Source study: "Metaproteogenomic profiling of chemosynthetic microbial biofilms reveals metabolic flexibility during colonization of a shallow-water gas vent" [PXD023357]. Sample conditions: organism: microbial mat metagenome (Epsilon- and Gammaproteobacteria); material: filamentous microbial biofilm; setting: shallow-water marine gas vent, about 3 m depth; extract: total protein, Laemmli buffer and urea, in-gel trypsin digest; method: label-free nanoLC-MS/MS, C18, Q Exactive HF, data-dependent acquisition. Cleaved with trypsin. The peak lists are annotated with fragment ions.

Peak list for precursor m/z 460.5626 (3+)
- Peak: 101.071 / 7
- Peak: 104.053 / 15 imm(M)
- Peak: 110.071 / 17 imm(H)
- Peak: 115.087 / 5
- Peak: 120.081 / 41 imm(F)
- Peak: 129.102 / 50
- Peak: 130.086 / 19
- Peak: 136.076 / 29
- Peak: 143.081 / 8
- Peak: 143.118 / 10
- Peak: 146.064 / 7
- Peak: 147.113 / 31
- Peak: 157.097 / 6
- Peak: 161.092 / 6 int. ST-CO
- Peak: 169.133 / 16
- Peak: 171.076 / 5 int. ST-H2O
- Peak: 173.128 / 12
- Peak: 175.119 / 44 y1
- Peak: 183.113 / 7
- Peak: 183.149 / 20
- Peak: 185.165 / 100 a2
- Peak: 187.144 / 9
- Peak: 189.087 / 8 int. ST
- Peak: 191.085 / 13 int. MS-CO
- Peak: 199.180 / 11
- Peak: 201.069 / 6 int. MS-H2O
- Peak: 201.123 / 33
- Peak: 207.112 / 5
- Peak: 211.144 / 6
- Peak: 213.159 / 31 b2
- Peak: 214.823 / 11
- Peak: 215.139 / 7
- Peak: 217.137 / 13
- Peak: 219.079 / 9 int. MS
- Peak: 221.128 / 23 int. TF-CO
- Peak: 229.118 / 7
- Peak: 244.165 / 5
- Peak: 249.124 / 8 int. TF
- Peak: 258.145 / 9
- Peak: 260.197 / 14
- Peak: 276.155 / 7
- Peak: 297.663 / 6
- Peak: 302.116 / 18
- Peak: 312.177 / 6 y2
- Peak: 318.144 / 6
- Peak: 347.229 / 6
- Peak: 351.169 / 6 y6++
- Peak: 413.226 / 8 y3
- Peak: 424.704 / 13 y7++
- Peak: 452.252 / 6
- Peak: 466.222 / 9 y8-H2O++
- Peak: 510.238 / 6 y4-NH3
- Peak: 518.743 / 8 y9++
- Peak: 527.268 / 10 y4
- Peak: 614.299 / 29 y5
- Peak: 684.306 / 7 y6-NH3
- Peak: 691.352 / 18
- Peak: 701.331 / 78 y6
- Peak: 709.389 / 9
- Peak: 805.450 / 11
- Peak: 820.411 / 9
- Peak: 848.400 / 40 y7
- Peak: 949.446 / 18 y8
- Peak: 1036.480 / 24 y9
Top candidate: VIMSTFSSNTHR (0.50) / VLMSTFSSNTHR (0.50)